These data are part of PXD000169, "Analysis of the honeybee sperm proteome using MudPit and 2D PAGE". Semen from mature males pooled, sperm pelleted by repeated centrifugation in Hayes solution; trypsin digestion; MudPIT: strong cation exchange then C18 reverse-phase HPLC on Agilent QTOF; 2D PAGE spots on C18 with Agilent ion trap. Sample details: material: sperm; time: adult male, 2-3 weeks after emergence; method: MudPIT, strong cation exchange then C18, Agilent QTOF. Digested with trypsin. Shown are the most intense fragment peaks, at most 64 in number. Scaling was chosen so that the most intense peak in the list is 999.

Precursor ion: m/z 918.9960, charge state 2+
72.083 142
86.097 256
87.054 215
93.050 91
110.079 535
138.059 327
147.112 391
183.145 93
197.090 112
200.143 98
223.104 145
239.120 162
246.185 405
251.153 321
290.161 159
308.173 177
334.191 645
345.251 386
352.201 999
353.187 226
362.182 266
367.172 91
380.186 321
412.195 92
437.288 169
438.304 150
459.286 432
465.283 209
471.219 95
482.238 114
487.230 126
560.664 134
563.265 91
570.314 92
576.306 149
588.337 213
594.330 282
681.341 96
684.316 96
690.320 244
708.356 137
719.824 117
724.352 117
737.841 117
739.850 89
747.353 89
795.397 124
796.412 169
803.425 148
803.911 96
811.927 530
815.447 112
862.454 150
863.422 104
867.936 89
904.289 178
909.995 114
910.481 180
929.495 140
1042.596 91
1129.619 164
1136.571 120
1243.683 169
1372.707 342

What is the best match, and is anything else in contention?
- ITHLENSLNNLENVVK - near certain

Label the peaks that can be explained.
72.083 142 Imm-V
86.097 256 Imm-L/I
87.054 215 Imm-N
93.050 91 none
110.079 535 none
138.059 327 none
147.112 391 y1
183.145 93 none
197.090 112 none
200.143 98 none
223.104 145 none
239.120 162 none
246.185 405 y2
251.153 321 internal HL
290.161 159 none
308.173 177 none
334.191 645 b3-H2O
345.251 386 y3
352.201 999 b3
353.187 226 none
362.182 266 none
367.172 91 none
380.186 321 none
412.195 92 none
437.288 169 a4
438.304 150 none
459.286 432 y4
465.283 209 b4
471.219 95 internal NNLE
482.238 114 none
487.230 126 none
560.664 134 none
563.265 91 none
570.314 92 y5-H2O
576.306 149 b5-H2O
588.337 213 y5
594.330 282 b5
681.341 96 b12-NH3²⁺
684.316 96 none
690.320 244 none
708.356 137 b6
719.824 117 none
724.352 117 none
737.841 117 none
739.850 89 none
747.353 89 none
795.397 124 b7
796.412 169 b14²⁺
803.425 148 y14-NH3²⁺
803.911 96 none
811.927 530 y14²⁺
815.447 112 y7
862.454 150 y15²⁺
863.422 104 none
867.936 89 none
904.289 178 none
909.995 114 p-H2O²⁺
910.481 180 p-NH3²⁺
929.495 140 y8
1042.596 91 y9
1129.619 164 y10
1136.571 120 b10
1243.683 169 y11
1372.707 342 y12